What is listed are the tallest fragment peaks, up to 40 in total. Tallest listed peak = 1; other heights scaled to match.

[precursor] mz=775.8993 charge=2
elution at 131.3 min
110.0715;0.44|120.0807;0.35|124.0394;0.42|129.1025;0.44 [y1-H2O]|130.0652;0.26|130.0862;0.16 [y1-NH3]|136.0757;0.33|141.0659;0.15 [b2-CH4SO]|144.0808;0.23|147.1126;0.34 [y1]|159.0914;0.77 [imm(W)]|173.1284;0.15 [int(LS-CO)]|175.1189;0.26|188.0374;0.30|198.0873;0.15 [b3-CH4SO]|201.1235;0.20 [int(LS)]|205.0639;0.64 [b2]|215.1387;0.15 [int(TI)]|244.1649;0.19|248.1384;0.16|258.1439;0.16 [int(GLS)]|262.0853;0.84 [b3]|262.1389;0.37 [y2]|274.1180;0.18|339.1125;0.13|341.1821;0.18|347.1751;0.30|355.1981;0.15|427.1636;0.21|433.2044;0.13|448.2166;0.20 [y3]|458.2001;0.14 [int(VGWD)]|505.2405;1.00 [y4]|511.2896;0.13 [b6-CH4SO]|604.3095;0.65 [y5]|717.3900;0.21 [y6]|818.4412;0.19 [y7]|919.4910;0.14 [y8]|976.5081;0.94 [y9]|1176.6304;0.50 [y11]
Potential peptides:
- GM(ox)GLSIGTTIVGWDK, 99%
PTMs: oxidation on M2; Elemental formula: C68H111N17O22S; Backbone bonds with an ion: 12 of 14; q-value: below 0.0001; Protein match: Proteasome subunit beta (A0A5K4F079); Location: 154-168; Protein's organism: Schistosoma mansoni

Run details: Organism(s): Schistosoma mansoni. Digest: trypsin.